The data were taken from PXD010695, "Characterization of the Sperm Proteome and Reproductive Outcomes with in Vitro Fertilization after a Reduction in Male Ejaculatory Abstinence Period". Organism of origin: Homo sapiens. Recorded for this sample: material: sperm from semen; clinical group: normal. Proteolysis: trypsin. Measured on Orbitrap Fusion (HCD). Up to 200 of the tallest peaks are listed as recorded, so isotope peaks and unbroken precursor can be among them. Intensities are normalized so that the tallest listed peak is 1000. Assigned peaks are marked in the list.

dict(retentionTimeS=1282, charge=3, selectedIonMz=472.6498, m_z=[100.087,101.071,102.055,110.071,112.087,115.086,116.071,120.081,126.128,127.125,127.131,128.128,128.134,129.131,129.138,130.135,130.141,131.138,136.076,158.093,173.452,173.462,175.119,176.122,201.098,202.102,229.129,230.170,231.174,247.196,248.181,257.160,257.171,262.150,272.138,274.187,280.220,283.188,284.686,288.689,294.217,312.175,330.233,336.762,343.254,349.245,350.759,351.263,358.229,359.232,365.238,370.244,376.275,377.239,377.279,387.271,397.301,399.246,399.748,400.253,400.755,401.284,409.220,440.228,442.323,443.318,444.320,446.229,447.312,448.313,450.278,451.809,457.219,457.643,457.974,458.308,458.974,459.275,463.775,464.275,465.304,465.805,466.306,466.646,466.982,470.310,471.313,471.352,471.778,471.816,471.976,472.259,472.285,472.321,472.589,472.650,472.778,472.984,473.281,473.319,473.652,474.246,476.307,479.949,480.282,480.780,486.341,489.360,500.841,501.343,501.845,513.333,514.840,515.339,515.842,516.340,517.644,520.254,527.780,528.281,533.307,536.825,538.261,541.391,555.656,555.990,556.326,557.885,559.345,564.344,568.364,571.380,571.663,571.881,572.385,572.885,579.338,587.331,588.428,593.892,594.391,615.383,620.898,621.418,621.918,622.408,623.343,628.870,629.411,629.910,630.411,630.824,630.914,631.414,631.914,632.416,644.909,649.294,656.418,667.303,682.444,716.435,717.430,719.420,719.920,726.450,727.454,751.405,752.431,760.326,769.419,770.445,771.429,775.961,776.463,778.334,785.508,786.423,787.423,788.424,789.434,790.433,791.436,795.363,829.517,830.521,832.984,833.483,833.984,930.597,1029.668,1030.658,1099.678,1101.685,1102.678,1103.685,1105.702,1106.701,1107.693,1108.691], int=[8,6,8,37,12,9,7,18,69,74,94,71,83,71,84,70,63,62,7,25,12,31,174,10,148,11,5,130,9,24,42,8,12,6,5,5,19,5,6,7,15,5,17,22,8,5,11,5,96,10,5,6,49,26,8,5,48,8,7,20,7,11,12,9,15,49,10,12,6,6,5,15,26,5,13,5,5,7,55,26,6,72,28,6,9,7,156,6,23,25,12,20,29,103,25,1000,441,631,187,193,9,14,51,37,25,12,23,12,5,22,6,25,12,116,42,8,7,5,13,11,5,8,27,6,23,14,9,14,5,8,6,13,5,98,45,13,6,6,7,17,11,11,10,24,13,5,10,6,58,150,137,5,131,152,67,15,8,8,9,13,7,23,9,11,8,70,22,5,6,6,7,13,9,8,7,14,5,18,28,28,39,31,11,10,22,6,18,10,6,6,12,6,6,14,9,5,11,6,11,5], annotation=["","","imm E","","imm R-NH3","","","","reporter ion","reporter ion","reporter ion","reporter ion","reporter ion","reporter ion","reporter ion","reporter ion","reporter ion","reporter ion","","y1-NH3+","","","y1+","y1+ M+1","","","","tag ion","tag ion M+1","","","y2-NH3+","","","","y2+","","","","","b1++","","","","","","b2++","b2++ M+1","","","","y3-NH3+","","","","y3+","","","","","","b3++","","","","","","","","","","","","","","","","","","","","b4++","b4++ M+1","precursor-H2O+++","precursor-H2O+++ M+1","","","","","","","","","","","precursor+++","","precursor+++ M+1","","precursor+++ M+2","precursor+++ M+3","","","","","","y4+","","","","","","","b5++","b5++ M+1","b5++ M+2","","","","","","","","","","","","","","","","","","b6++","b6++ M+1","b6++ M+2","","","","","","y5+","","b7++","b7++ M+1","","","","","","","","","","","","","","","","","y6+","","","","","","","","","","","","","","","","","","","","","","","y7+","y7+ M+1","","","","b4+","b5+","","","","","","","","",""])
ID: (+229.16)-K(+229.16)ITEVLVR
Reliability: almost certain, 99%
Modified residues: a TMT 6/10/11-plex tag on the N-terminus and a TMT 6/10/11-plex tag on K1; Molecular formula: C59[13C]8H120N14[15N]2O16; Calculated mass: 1414.9277 Da; Precursor mass error: -0.1 ppm; Share of listed intensity explained: 49%; Bond coverage: 7 of 7; Protein match: GTP-binding protein 2 (GTPBP2, Q9BX10); Protein positions: 155-162; Measured neutral mass: 1414.928 Da; Order not fixed by the main ion series: none